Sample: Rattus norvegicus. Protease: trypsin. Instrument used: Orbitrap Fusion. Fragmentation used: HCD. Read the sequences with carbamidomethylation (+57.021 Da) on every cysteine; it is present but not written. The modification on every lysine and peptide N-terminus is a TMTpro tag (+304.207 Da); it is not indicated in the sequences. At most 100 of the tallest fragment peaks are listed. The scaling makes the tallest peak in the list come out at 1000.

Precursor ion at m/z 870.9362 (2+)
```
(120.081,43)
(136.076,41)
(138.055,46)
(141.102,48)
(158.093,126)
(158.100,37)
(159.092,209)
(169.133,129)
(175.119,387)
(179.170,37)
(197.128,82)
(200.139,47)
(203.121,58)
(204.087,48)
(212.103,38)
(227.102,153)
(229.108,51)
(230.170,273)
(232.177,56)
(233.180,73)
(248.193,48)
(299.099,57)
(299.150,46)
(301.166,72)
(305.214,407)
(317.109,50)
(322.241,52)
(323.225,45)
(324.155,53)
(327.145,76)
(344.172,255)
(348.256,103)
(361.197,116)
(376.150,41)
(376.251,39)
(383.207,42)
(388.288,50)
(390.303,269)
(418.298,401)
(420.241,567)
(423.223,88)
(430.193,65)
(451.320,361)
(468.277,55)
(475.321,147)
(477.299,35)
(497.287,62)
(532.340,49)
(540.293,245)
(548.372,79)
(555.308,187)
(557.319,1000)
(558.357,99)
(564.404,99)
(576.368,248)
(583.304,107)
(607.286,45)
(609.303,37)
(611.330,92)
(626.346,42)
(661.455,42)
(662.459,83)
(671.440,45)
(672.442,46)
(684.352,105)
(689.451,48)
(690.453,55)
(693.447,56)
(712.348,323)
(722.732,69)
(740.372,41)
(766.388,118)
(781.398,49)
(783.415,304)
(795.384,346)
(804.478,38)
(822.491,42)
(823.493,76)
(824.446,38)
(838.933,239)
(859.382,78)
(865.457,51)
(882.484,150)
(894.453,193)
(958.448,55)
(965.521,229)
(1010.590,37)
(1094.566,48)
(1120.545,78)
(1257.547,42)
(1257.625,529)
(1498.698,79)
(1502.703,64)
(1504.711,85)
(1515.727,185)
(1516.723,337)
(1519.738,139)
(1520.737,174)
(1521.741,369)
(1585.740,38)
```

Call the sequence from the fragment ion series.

The precursor at m/z 870.9362, charge 2+, has a neutral mass of 1739.858 Da.

y ladder, starting at 19.018 for water plus a proton, read from the C-terminus:
y1 175.119: +156.101 = R
y2 361.197: +186.078 = W
y4 557.319: +196.122 = perhaps P + V (order unknown)
y6 783.415: +226.096 = perhaps E + P (order unknown)
y7 882.484: +99.069 = V
From the final y ion to the whole peptide (MH+): 858.38 = a stretch that the mass alone does not identify

b series, reading in from the N-terminus, initial value a proton (1.007):
b1 420.241: +419.234 = D with the terminal +304.21
b2 583.304: +163.063 = Y
b3 712.348: +129.044 = E
b4 859.382: +147.034 = M(+15.99)
b5 958.448: +99.066 = V

Combined: DYEM[Oxidation]V[226.096 Da][196.122 Da]WR. These steps give only the mass of each gap.

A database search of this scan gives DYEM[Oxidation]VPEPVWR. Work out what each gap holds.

Gap 226.096 -> PE (226.095)
Gap 196.122 -> PV (196.121)
The peptide's calculated mass is 1739.851 Da.

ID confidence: 99%
Annotation: 136.076 (imm Y), 158.093 (y1-17), 159.092 (imm W), 175.119 (y1), 305.214 (whole tag), 324.155 (internal-PEP), 344.172 (y2-17), 361.197 (y2), 383.207 (y6-18^2), 420.241 (b1), 423.223 (internal-VPEP), 540.293 (y4-17), 555.308 (a2), 557.319 (y4), 583.304 (b2), 609.303 (internal-PEPVW), 684.352 (a3), 712.348 (b3), 766.388 (y6-17), 783.415 (y6), 795.384 (b4-64), 838.933 (p-64^2), 859.382 (b4), 865.457 (y7-17), 882.484 (y7), 894.453 (b5-64), 958.448 (b5), 965.521 (y8-64), 1094.566 (y9-64), 1120.545 (b7-64), 1257.625 (y10-64)